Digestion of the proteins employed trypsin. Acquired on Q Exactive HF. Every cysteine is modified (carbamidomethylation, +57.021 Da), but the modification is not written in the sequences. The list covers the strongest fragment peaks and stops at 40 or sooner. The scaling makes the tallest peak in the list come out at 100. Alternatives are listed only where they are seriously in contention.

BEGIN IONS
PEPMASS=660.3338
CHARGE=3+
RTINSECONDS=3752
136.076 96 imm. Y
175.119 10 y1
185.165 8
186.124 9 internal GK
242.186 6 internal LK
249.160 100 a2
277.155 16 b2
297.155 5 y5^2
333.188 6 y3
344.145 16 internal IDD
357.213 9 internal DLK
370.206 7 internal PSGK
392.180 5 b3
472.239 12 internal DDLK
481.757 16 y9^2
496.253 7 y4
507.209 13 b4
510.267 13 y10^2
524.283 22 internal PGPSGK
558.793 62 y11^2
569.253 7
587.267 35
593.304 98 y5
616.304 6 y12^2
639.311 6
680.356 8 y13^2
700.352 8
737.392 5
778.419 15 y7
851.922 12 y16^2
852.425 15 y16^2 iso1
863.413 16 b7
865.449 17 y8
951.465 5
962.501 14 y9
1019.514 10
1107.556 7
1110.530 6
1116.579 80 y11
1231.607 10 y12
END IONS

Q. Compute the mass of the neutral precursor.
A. M = (m/z − 1.00728) × 3 = 1977.980 Da.

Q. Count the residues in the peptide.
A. 18 amino acid residues.

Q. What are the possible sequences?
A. YIDDLKDPGPSGKPYSAR (99%)

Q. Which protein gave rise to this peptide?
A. fructose-bisphosphatase (LOC100799873, I1N2R6), residues 304 to 321; the same sequence is also encoded elsewhere (other genes: 1).

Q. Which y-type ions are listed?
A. y1, y3, y4, y5, y7, y8, y9, y10, y11, y12, y13 and y16.

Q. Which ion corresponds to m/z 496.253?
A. Ion: y4. m/z: 496.253. Corresponds to the last 4 residues (YSAR), charge 1+.